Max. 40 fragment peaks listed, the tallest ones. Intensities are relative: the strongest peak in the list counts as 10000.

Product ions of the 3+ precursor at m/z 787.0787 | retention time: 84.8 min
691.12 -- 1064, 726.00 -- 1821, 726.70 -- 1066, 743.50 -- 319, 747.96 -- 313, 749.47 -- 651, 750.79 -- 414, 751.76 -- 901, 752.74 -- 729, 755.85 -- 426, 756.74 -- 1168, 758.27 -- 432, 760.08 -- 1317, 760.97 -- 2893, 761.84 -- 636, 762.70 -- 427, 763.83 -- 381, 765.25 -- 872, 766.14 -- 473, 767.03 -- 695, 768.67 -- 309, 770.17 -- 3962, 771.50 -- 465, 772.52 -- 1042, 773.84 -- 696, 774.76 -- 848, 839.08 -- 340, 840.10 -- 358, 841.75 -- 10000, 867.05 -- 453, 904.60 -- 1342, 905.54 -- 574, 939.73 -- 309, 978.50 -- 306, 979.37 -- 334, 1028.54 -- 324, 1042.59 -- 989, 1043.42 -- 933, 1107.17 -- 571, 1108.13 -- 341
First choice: (cam)-GRMEPIRWLLAAAGVEFEEK (0.30) or another sequence or form (0.70)
Fragment annotation: 691.12 -> b11++ | 726.70 -> b12++ | 840.10 -> b15++ | 904.60 -> b16++ | 1042.59 -> b18++ | 1107.17 -> b19++

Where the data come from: Conditions of this sample: material: liver. For digestion, trypsin was used. Acquired with CID fragmentation. Fragment masses are of low resolution, good to about 0.5 m/z.